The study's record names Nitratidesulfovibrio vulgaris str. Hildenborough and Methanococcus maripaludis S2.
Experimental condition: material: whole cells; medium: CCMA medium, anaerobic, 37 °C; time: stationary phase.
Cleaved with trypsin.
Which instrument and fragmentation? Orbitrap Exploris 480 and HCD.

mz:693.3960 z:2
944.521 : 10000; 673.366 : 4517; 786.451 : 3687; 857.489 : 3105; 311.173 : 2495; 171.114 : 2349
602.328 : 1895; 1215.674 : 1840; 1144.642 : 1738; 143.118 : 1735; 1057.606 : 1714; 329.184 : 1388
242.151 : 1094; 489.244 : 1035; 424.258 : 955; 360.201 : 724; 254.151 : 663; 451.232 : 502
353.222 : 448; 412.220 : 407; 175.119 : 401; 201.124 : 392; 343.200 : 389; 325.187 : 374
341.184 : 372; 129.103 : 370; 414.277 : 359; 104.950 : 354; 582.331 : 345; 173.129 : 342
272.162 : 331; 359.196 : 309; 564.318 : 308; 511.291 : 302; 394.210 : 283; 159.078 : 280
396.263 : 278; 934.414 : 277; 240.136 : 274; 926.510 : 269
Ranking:
1) AVASISAIAIENAR (very strong, 99%)
Mods: none
Molecular formula: C59H104N18O20
Precursor error: +7.2 ppm
Share of listed intensity explained: 91%
Bond coverage: 11 of 13
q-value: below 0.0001
Protein's organism: Nitratidesulfovibrio vulgaris
Neutral mass: 1384.777 Da
Order not fixed by the main ion series: A1-V2, N12-A13
Interpreted peaks:
944.521 : 10000 y9+; 673.366 : 4517 y6+; 786.451 : 3687 y7+; 857.489 : 3105 y8+; 311.173 : 2495 b4-H2O+; 171.114 : 2349 b2+
602.328 : 1895 y5+; 1215.674 : 1840 y12+; 1144.642 : 1738 y11+; 143.118 : 1735 a2+; 1057.606 : 1714 y10+; 329.184 : 1388 b4+
242.151 : 1094 b3+; 489.244 : 1035 y4+; 424.258 : 955 b5-H2O+; 360.201 : 724 y3+; 254.151 : 663 int(ASI-H2O); 451.232 : 502 n/a
353.222 : 448 n/a; 412.220 : 407 n/a; 175.119 : 401 y1+; 201.124 : 392 int(SI); 343.200 : 389 int(SAIA); 325.187 : 374 n/a
341.184 : 372 n/a; 129.103 : 370 n/a; 414.277 : 359 n/a; 104.950 : 354 n/a; 582.331 : 345 b7-H2O+; 173.129 : 342 int(SI-CO)
272.162 : 331 int(ASI); 359.196 : 309 int(ASIS); 564.318 : 308 n/a; 511.291 : 302 b6-H2O+; 394.210 : 283 n/a; 159.078 : 280 int(AS)
396.263 : 278 n/a; 934.414 : 277 n/a; 240.136 : 274 n/a; 926.510 : 269 y9-H2O+